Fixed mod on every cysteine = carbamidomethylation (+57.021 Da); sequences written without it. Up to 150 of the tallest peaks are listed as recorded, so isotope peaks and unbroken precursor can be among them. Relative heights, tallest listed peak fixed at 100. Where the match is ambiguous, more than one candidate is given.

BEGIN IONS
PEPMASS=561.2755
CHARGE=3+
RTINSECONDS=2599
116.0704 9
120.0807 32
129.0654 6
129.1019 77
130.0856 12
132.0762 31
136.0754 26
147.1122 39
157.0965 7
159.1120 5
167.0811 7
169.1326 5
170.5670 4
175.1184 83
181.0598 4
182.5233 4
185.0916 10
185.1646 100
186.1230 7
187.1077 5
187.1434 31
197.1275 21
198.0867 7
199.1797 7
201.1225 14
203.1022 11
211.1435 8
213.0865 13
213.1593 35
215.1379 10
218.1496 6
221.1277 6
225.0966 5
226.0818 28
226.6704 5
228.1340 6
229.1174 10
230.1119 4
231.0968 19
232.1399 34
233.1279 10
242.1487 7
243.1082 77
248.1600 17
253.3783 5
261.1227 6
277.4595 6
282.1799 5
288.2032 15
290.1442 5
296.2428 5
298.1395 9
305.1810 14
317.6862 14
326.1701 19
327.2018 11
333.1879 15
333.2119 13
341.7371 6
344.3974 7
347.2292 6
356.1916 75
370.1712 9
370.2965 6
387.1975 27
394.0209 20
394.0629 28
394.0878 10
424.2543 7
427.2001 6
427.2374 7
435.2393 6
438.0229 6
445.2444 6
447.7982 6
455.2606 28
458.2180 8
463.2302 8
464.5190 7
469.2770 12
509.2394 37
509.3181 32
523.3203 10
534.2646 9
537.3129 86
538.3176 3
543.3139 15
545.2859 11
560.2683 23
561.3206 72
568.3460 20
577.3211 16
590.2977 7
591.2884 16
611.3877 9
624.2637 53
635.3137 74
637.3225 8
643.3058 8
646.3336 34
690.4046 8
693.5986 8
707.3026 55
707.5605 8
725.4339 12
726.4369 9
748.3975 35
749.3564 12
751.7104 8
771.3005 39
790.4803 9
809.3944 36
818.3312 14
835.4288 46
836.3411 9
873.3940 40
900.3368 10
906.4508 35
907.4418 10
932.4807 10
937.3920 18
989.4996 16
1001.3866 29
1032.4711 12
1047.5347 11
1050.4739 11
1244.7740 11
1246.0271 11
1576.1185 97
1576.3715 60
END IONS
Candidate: VINQLLTEM(+15.99)DGM(+15.99)SAK (confidence 99%)
Modified residues: oxidation on M9 and oxidation on M12
Theoretical neutral mass: 1680.8063 Da
Matched intensity: 25%
Bonds covered: 12 of 14
From protein: vesicle-fusing ATPase (G4M0P7)
Position in protein: 597-611
Observed mass: 1680.805 Da
Peak labels:
147.1122	y1+
218.1496	y2+
305.1810	y3+
509.2394	y5+
624.2637	y6+
771.3005	y7+
900.3368	y8+
1001.3866	y9+
213.1593	b2+
327.2018	b3+
455.2606	b4+
568.3460	b5+
129.1019	y1-H2O+
130.0856	y1-NH3+
201.1225	y2-NH3+
560.2683	y6-CH4SO+
707.3026	y7-CH4SO+
836.3411	y8-CH4SO+
937.3920	y9-CH4SO+
1050.4739	y10-CH4SO+
185.1646	a2+
Likely also present: TIPYTICPR [z=2] - y1+ 175.1184, b2+ 215.1379, y4+ 545.2859, y5+ 646.3336, y6+ 809.3944, y7+ 906.4508

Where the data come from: The specimen is from Schistosoma mansoni. Recorded for this sample: material: esophageal fragment of adult worm; time: adult, 45 days after mouse infection. The digesting enzyme was trypsin. Spectra from Q Exactive HF.